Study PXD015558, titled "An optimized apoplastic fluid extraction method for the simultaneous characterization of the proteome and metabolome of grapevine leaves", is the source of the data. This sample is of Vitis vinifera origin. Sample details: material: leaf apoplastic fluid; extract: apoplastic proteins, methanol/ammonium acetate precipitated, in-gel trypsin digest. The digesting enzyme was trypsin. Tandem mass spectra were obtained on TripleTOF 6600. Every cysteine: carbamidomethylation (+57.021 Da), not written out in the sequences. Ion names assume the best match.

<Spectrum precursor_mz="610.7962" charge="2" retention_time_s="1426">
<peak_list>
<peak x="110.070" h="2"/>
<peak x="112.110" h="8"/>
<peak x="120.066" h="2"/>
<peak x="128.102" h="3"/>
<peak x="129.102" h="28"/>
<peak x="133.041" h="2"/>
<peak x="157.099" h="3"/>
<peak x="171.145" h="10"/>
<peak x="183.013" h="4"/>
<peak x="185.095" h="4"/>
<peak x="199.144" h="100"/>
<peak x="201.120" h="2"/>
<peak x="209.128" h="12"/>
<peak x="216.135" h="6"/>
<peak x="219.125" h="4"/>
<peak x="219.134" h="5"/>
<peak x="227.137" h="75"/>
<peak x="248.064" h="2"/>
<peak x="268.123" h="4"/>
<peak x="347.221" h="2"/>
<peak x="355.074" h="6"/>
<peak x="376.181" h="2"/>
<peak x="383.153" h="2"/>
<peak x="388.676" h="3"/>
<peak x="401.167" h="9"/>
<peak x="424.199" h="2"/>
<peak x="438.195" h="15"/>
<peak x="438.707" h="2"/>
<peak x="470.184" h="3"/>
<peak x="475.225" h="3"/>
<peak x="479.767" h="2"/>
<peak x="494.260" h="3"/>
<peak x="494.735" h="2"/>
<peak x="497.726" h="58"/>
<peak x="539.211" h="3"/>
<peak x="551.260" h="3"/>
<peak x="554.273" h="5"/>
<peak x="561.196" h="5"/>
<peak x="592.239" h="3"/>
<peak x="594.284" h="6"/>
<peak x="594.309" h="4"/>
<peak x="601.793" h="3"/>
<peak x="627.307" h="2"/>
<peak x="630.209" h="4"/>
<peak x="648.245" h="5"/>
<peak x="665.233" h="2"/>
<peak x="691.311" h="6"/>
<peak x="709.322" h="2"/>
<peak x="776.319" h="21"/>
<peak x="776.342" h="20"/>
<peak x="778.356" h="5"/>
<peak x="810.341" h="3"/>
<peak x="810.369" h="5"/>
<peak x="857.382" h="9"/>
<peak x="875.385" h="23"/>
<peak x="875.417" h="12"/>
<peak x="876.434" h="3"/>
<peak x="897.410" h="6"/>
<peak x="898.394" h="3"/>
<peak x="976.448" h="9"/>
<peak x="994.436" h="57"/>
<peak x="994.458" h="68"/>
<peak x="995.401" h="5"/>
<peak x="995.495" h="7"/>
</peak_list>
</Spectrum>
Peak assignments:
y1	120.066
y2	219.134
y3	347.221
y5	594.284
y6	709.322
y7	810.369
y8	897.410
y9	994.458
y9^2+	497.726
b2	227.137
b6	627.307
b10^2+	551.260
y2-H2O	201.120
y6-H2O	691.311
y9-H2O	976.448
b2-H2O	209.128
b5-H2O	494.260
a1	112.110
a2	199.144
parent-H2O^2+	601.793
int(SP-CO)	157.099
int(SP)	185.095
int(SK)	216.135
int(PSTD)	401.167
int(PSTDC)	561.196
imm. C(cam)	133.041
Sequence: [+26.0157]-ISPSTDCSKVT
Match confidence: moderate